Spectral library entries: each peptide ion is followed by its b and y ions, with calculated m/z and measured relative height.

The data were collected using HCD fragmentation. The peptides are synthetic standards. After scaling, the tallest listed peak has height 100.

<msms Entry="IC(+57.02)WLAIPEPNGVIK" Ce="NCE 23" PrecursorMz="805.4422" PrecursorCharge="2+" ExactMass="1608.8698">
<mzs>147.113 274.122 460.201 573.285 644.323 757.407 853.478 854.459 966.562 1037.599 1150.683 1336.762</mzs>
<intensities>10 14 18 10 33 33 100 19 25 22 8 9</intensities>
<assignment>"y_1" "b_2" "b_3" "b_4" "b_5" "b_6" "y_8" "b_7" "y_9" "y_10" "y_11" "y_12"</assignment>
</msms>

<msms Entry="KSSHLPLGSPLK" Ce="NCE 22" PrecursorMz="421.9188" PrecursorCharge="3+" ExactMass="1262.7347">
<mzs>147.113 220.616 277.158 325.685 356.224 382.227 412.766 440.225 444.282 454.253 481.295 501.303 502.780 524.811 553.309 559.322 568.327 614.387 711.440 824.524 907.500</mzs>
<intensities>6 4 18 3 100 6 7 33 1 2 1 16 2 1 31 4 13 8 45 1 1</intensities>
<assignment>"y_1" "b_4(2+)" "b_5(2+)" "b_6(2+)" "y_7(2+)" "b_7(2+)" "y_8(2+)" "b_4" "y_4" "b_9(2+)" "y_9(2+)" "y_5" "b_10(2+)" "y_10(2+)" "b_5" "b_11(2+)" "y_11(2+)" "y_6" "y_7" "y_8" "b_9"</assignment>
</msms>

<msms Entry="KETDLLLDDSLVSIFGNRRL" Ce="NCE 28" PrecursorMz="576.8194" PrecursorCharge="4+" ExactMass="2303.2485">
<mzs>132.102 258.145 288.203 350.697 438.264 474.219 481.780 531.314 535.630 565.782 587.304 587.856 631.372 688.886 700.388 746.399 802.941 813.472 928.499 1130.558</mzs>
<intensities>15 2 4 1 2 3 11 36 5 3 33 16 23 33 49 100 44 4 3 2</intensities>
<assignment>"y_1" "b_2" "y_2" "b_6(2+)" "y_7(2+)" "b_4" "y_8(2+)" "y_9(2+)" "y_14(3+)" "b_10(2+)" "b_5" "y_10(2+)" "y_11(2+)" "y_12(2+)" "b_6" "y_13(2+)" "y_14(2+)" "b_7" "b_8" "b_10"</assignment>
</msms>

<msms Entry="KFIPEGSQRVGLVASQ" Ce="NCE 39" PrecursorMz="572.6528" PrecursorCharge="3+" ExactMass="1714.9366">
<mzs>147.076 234.108 276.171 305.146 389.255 486.307 522.285 600.330 615.350 656.872 672.372 706.406 741.925 1312.737</mzs>
<intensities>100 62 18 4 44 1 2 10 1 18 1 6 1 2</intensities>
<assignment>"y_1" "y_2" "b_2" "y_3" "b_3" "b_4" "b_9(2+)" "b_11(2+)" "b_5" "b_12(2+)" "b_6" "b_13(2+)" "b_14(2+)" "b_12"</assignment>
</msms>

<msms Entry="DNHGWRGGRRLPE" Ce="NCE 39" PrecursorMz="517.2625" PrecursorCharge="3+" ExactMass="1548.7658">
<mzs>148.060 230.077 245.113 358.197 364.214 367.136 392.725 424.158 514.298 563.815 592.326 596.795 653.337 660.855 701.864</mzs>
<intensities>100 7 72 7 4 11 15 5 6 6 40 12 11 15 3</intensities>
<assignment>"y_1" "b_2" "y_2" "y_3" "y_6(2+)" "b_3" "y_7(2+)" "b_4" "y_4" "y_9(2+)" "y_10(2+)" "b_10(2+)" "b_11(2+)" "y_11(2+)" "b_12(2+)"</assignment>
</msms>

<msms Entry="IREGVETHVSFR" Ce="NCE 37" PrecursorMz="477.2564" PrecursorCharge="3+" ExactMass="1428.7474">
<mzs>175.119 228.632 270.192 322.187 323.177 342.687 373.701 393.211 399.235 409.219 438.222 456.257 461.741 487.756 508.288 511.275 516.267 554.791 555.325 580.788 628.325 645.347 658.839 684.367 746.394 785.415 875.437 922.474 1031.527</mzs>
<intensities>26 1 5 6 29 1 6 2 3 69 1 15 7 1 100 1 1 2 23 1 3 22 1 42 7 24 3 2 1</intensities>
<assignment>"y_1" "b_4(2+)" "b_2" "y_2" "y_5(2+)" "b_6(2+)" "y_6(2+)" "b_7(2+)" "b_3" "y_3" "y_7(2+)" "b_4" "b_8(2+)" "y_8(2+)" "y_4" "b_9(2+)" "y_9(2+)" "b_10(2+)" "b_5" "y_10(2+)" "b_11(2+)" "y_5" "y_11(2+)" "b_6" "y_6" "b_7" "y_7" "b_8" "y_9"</assignment>
</msms>

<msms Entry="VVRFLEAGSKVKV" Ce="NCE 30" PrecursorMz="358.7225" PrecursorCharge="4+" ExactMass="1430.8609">
<mzs>118.086 199.144 246.181 280.692 309.203 344.721 345.250 355.245 411.915 438.935 444.938 473.345 502.314 544.317 560.377 615.398 617.369 688.435 817.478 1087.626</mzs>
<intensities>36 4 39 11 36 37 15 12 20 21 55 10 12 17 15 5 100 37 8 6</intensities>
<assignment>"y_1" "b_2" "y_2" "y_5(2+)" "y_6(2+)" "y_7(2+)" "y_3" "b_3" "y_11(3+)" "b_12(3+)" "y_12(3+)" "y_4" "b_4" "b_10(2+)" "y_5" "b_5" "y_11(2+)" "y_7" "y_8" "b_10"</assignment>
</msms>

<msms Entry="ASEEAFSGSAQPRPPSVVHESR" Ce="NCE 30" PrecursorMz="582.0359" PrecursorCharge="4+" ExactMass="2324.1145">
<mzs>159.076 175.119 262.151 264.630 288.119 314.164 391.194 417.162 420.898 455.741 463.585 487.264 488.199 504.267 516.274 528.253 535.281 564.292 613.315 627.321 630.844 635.267 636.994 694.873 730.392 773.908 802.419 845.935 919.469 954.987 1007.527</mzs>
<intensities>12 6 11 6 15 5 6 15 2 2 2 8 7 4 11 12 24 48 23 4 100 2 3 30 25 20 69 88 18 8 6</intensities>
<assignment>"b_2" "y_1" "y_2" "y_4(2+)" "b_3" "y_5(2+)" "y_3" "b_4" "y_11(3+)" "y_8(2+)" "y_12(3+)" "y_13(3+)" "b_5" "y_9(2+)" "y_14(3+)" "y_4" "y_15(3+)" "y_16(3+)" "y_17(3+)" "y_5" "y_11(2+)" "b_6" "y_18(3+)" "y_12(2+)" "y_13(2+)" "y_14(2+)" "y_15(2+)" "y_16(2+)" "y_17(2+)" "y_18(2+)" "y_9"</assignment>
</msms>

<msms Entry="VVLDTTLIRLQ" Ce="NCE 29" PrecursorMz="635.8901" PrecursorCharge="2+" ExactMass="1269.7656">
<mzs>147.076 199.144 260.160 312.228 321.719 372.242 416.262 422.766 427.255 506.314 528.303 529.346 536.822 586.356 629.350 642.430 742.435 743.477 844.525 855.519 959.552 1011.620 1072.636 1124.704 1171.704</mzs>
<intensities>7 93 8 11 1 1 32 2 9 2 9 40 5 1 3 30 2 37 42 1 65 6 100 3 5</intensities>
<assignment>"y_1" "b_2" "y_2" "b_3" "y_5(2+)" "y_6(2+)" "y_3" "y_7(2+)" "b_4" "b_9(2+)" "b_5" "y_4" "y_9(2+)" "y_10(2+)" "b_6" "y_5" "b_7" "y_6" "y_7" "b_8" "y_8" "b_9" "y_9" "b_10" "y_10"</assignment>
</msms>

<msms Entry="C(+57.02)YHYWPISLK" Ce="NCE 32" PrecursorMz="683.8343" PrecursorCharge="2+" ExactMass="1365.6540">
<mzs>147.113 260.197 324.101 347.229 454.181 461.160 522.287 557.366 624.224 743.445 810.303 906.508 1020.440 1043.567 1107.472</mzs>
<intensities>74 33 6 64 26 94 100 78 64 64 70 66 19 40 21</intensities>
<assignment>"y_1" "y_2" "b_2" "y_3" "b_6(2+)" "b_3" "y_8(2+)" "y_5" "b_4" "y_6" "b_5" "y_7" "b_7" "y_8" "b_8"</assignment>
</msms>